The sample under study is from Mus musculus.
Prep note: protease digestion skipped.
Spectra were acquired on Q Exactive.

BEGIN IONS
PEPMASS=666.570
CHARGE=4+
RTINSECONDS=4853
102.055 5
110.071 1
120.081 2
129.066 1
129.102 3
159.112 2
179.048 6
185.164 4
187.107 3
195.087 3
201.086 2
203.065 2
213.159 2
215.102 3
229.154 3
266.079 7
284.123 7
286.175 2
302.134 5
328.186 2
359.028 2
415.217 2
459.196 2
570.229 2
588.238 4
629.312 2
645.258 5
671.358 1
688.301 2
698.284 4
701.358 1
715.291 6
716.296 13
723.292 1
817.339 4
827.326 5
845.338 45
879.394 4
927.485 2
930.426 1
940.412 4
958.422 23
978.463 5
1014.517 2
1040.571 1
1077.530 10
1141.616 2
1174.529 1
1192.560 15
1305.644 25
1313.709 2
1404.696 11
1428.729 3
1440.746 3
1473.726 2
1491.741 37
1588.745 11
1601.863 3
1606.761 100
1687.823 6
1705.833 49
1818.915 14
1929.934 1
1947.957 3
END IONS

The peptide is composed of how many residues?
24 residues long.

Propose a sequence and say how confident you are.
{"GHYTEGAELVDSVLDVVRKEAESC[+57.0215]": "highly likely, 95%"}

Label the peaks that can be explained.
102.055 = imm E; 110.071 = imm H; 129.066 = int GA; 159.112 = int SV-CO; 179.048 = y_1; 185.164 = int LV-CO; 187.107 = int SV; 195.087 = b_2; 201.086 = int AE; 203.065 = int DS; 213.159 = int LV; 215.102 = int VD; 266.079 = y_2; 284.123 = int VDS-H2O; 302.134 = int VDS; 328.186 = int LVD; 415.217 = int LVDS; 459.196 = b_4; 570.229 = b_5-H2O; 588.238 = b_5; 645.258 = b_6; 688.301 = a_7; 698.284 = b_7-H2O; 716.296 = b_7; 723.292 = y_6; 817.339 = a_8; 827.326 = b_8-H2O; 845.338 = b_8; 879.394 = y_7; 930.426 = a_9; 940.412 = b_9-H2O; 958.422 = b_9; 978.463 = y_8; 1077.530 = y_9; 1192.560 = y_10; 1305.644 = y_11; 1404.696 = y_12; 1473.726 = y_13-H2O; 1491.741 = y_13; 1588.745 = y_14-H2O; 1606.761 = y_14; 1687.823 = y_15-H2O; 1705.833 = y_15; 1818.915 = y_16; 1929.934 = y_17-H2O; 1947.957 = y_17

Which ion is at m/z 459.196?
The peak at m/z 459.196 is assigned to b_4, which represents the first 4 residues (GHYT), charge 1+.